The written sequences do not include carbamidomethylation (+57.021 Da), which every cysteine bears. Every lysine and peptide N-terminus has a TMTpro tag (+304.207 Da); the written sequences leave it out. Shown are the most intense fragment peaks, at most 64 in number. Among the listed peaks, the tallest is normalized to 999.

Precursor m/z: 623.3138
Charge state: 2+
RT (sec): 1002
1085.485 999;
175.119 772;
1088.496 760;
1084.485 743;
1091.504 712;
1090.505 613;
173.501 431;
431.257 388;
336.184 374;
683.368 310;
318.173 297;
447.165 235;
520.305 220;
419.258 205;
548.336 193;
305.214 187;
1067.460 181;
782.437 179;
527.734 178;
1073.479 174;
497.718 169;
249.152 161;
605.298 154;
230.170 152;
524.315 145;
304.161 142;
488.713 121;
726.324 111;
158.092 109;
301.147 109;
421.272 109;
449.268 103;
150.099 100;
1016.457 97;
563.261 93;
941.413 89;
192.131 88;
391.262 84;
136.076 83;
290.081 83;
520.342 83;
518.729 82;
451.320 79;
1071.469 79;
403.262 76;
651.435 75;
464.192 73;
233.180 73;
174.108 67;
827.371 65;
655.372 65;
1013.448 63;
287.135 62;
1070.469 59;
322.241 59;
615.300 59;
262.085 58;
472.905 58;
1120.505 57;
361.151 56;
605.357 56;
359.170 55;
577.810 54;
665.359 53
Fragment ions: 136.076 (Y immonium), 158.092 (y1-17), 175.119 (y1), 287.135 (y2-17), 304.161 (y2), 305.214 (tag ion), 391.262 (a1), 419.258 (b1), 447.165 (y3-17), 464.192 (y3), 520.305 (b2), 563.261 (y4), 655.372 (a3), 665.359 (b3-18), 683.368 (b3), 726.324 (y5), 782.437 (b4), 827.371 (y6)
First choice: NTYVCER
Confidence: 0.99
Elemental formula: C46[13C]7H85N13[15N]2O17S
Theoretical neutral mass: 1244.6144 Da
Precursor error: -1.1 ppm
Bonds covered: 6 of 6
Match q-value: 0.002
Protein match: Serine/threonine-protein kinase MARK1 (Mark1, O08678)
Position in protein: 503-509
Protein's organism: Rattus norvegicus
Precursor neutral mass: 1244.613 Da
Order not fixed by the main ion series: none

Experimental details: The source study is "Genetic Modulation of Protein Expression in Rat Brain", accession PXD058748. Sample source (organism): Rattus norvegicus. Conditions of this sample: material: whole brain. Enzymatic digestion was performed using trypsin. Recorded with HCD fragmentation (instrument: Orbitrap Fusion).